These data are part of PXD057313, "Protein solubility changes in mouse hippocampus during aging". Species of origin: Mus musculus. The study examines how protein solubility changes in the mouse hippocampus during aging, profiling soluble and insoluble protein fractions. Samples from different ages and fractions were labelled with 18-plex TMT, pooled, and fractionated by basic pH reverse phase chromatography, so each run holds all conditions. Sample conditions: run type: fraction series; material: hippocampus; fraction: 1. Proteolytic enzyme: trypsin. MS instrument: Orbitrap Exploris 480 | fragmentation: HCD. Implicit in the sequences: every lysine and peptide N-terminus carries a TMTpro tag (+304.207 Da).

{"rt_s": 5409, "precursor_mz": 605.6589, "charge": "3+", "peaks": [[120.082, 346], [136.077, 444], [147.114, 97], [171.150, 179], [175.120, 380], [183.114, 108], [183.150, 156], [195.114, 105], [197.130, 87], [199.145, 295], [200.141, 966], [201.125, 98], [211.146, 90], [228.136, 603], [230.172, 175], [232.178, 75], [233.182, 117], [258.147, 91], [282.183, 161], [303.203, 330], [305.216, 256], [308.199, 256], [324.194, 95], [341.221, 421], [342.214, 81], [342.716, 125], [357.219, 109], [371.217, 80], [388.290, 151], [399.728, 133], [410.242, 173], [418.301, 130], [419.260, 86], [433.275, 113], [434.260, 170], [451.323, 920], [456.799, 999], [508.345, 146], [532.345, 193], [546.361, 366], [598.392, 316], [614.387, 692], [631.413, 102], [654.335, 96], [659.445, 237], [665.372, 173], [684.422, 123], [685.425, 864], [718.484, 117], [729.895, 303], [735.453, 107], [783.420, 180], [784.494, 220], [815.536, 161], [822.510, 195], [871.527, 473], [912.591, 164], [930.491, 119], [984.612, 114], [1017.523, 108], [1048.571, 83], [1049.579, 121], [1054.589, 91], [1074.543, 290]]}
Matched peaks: 175.120 y1, 783.420 y7, 930.491 y8, 1017.523 y9, 1074.543 y10, 434.260 b1, 371.217 b4²⁺, 399.728 b5²⁺, 120.082 Imm-F, 136.077 Imm-Y, 305.216 cleaved tag
Best match: EIGHGSFGAVYFAR
Confidence: 0.90
Mods: only the fixed ones
Bonds covered: 6 of 13
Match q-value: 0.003
Measured neutral mass: 1813.955 Da
Residues whose order the peaks leave open: I2-H4, G8-A13